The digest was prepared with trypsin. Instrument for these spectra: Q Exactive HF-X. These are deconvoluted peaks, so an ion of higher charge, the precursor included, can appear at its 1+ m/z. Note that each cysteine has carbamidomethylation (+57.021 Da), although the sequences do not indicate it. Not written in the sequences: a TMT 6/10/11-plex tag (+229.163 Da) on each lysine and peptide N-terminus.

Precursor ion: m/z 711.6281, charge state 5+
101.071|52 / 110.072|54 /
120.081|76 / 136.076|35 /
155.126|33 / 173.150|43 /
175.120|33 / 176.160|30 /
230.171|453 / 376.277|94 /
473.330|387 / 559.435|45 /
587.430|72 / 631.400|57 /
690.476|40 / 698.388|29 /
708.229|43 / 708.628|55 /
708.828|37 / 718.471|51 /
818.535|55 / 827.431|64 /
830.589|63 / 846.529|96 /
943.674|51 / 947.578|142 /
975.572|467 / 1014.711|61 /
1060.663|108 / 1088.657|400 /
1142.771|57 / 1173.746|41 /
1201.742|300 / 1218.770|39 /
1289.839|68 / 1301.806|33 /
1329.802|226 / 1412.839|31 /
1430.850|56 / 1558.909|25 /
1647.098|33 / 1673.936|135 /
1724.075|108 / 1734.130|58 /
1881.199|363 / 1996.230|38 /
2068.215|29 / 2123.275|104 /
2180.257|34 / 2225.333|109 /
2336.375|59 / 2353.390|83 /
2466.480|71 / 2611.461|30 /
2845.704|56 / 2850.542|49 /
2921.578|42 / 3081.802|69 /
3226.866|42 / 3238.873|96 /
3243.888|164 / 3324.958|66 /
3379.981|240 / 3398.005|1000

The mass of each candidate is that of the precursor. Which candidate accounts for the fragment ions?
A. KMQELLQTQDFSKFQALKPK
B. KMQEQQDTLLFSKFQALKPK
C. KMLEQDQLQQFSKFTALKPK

Answer: A
Ion matches (b and y): 26 for A, 17 for B and 11 for C.

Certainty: 99%
Marked peaks:
- immonium Q, 101.071
- immonium F, 120.081
- tag ion, 230.171
- y(1), 376.277
- y(2), 473.330
- a(1), 559.435
- b(1), 587.430
- a(2), 690.476
- precursor-NH3^5, 708.229
- b(2), 718.471
- a(3), 818.535
- y(3), 830.589
- b(3), 846.529
- y(4), 943.674
- a(4), 947.578
- b(4), 975.572
- y(5), 1014.711
- a(5), 1060.663
- b(5), 1088.657
- y(6), 1142.771
- a(6), 1173.746
- b(6), 1201.742
- y(7), 1289.839
- a(7), 1301.806
- b(7), 1329.802
- b(8)-H2O, 1412.839
- b(8), 1430.850
- b(9), 1558.909
- y(8), 1647.098
- b(10), 1673.936
- y(9), 1734.130
- y(10), 1881.199
- y(11), 1996.230
- y(13), 2225.333
- y(14)-NH3, 2336.375
- y(14), 2353.390
- y(15), 2466.480
- b(16), 2611.461
- b(18), 3081.802